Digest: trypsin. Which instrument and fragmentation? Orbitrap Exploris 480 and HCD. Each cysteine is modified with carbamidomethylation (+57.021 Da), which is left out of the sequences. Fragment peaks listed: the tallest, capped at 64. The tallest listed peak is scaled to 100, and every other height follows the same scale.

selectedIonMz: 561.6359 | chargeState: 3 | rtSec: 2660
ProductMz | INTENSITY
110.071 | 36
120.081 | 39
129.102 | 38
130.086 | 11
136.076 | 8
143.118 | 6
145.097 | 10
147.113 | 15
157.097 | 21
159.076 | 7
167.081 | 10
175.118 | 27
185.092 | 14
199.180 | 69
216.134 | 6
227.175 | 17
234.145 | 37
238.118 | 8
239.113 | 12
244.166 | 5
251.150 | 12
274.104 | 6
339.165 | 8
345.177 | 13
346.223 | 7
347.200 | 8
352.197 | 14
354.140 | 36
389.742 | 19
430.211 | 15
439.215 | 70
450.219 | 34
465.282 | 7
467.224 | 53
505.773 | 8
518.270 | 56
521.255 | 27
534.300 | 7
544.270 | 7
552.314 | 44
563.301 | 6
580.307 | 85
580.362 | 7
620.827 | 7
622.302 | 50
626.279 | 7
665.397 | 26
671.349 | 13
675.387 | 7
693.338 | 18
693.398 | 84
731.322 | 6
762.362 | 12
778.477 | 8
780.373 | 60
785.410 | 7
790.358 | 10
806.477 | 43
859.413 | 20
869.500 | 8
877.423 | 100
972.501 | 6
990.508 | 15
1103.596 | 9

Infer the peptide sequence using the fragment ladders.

The precursor, m/z 561.6359 with charge state 3+, has neutral mass 1681.886 Da.

From the C-terminus, the y series, with water plus one proton (19.018) as its origin:
y1 147.113: +128.095 = K
y2 234.145: +87.032 = S
y4 450.219: +216.074 = a gap that may be D + T, or E + S (this step gives no order)
y5 521.255: +71.036 = A
y6 622.302: +101.047 = T
y7 693.338: +71.036 = A
y8 780.373: +87.035 = S
y9 877.423: +97.050 = P
y10 990.508: +113.085 = L/I
y11 1103.596: +113.088 = L/I
Step from the last y ion to MH+: 579.30 = an unassigned stretch

We read the b series from the N-terminus, starting from a proton (1.007):
b2 227.175: +226.168 = possibly L/I + L/I
b(n) 580.307: +353.132 = an unassigned stretch
b(n) 693.398: +113.091 = L/I
b(n) 806.477: +113.079 = L/I

Sequence with mass gaps: {226.168}{353.132}LLPSATA{216.074}SK. I and L are not distinguished.

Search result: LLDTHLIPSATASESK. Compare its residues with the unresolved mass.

LL weighs 226.168, for the gap of 226.168.
DTH weighs 353.134, for the gap of 353.132.
SE weighs 216.075, for the gap of 216.074.
Calculated mass 1681.889 Da; observed 1681.886 Da.

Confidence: very high
Peak identities: 877.423 y(9) | 580.307 b(5) | 693.398 b(6) | 439.215 y(9)(2+) | 199.180 a(2) | 780.373 y(8) | 467.224 int LDTH | 622.302 y(6) | 552.314 a(5) | 806.477 b(7) | 129.102 y(1)-H2O | 234.145 y(2) | 110.071 imm H | 354.140 int DTH | 450.219 y(4) | 521.255 y(5) | 665.397 a(6) | 157.097 int PS-CO | 859.413 y(9)-H2O | 693.338 y(7) | 227.175 b(2) | 430.211 y(9)-H2O(2+) | 147.113 y(1) | 990.508 y(10) | 185.092 int PS | 352.197 int THL | 345.177 y(3)-H2O | 671.349 y(13)(2+) | 762.362 y(8)-H2O | 251.150 int HL | 239.113 int TH | 130.086 y(1)-NH3 | 167.081 int PS-H2O | 1103.596 y(11) | 778.477 a(7) | 347.200 b(6)(2+) | 620.827 y(12)(2+) | 159.076 int SA | 785.410 y(15)(2+) | 675.387 b(6)-H2O | 465.282 int THLI | 216.134 y(2)-H2O | 972.501 y(10)-H2O